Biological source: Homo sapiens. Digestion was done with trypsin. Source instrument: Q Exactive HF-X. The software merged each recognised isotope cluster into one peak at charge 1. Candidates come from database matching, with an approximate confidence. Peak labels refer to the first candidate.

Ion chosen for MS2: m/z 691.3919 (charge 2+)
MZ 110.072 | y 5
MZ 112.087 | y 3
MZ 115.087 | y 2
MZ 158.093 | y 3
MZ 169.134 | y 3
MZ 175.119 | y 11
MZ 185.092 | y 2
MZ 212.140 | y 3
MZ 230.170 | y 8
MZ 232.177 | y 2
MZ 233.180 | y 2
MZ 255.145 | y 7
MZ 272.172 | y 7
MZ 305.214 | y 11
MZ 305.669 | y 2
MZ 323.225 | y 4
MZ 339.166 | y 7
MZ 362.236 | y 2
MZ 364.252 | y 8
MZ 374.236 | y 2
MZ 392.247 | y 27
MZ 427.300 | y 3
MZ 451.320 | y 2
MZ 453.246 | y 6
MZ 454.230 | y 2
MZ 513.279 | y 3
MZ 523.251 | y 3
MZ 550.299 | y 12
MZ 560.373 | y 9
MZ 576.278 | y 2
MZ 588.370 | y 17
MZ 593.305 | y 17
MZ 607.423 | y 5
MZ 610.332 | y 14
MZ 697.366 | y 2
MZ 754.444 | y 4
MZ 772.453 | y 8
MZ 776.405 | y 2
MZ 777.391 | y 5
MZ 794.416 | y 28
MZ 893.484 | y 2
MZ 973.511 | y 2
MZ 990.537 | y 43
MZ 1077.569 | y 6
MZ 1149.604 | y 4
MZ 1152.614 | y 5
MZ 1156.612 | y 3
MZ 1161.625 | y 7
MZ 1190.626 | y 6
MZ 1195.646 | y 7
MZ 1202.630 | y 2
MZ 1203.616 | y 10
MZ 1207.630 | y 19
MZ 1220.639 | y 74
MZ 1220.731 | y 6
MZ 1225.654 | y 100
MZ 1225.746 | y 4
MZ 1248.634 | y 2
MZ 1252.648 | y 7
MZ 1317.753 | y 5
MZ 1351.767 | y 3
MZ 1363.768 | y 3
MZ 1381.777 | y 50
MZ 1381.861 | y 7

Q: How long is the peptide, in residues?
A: A total of 11 residues.

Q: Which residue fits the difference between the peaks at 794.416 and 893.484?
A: The gap amounts to 99.068; the matching residue is valine (V) at residue mass 99.068.

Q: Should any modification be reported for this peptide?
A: Yes, specifically a TMTpro tag on the N-terminus.

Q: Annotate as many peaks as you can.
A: y1 (175.119), y2 (272.172), y5 (513.279), y6 (610.332), y6++ (305.669), y7 (697.366), y8 (794.416), y9 (893.484), y10 (990.537), b1 (392.247), b3 (588.370), b5 (772.453), y1-NH3 (158.093), y2-NH3 (255.145), y6-NH3 (593.305), y8-H2O (776.405), y8-NH3 (777.391), y10-NH3 (973.511), b5-H2O (754.444), a1 (364.252), a3 (560.373), parent (1381.777), internal SPPG (339.166), internal PSPPGS (523.251), Imm-R-NH3 (112.087), whole tag (305.214)

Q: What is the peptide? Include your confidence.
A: (tmtpro)-SPVPSPPGSPR 0.99

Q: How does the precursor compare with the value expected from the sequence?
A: The expected m/z is 691.3916, making the error +0.5 ppm.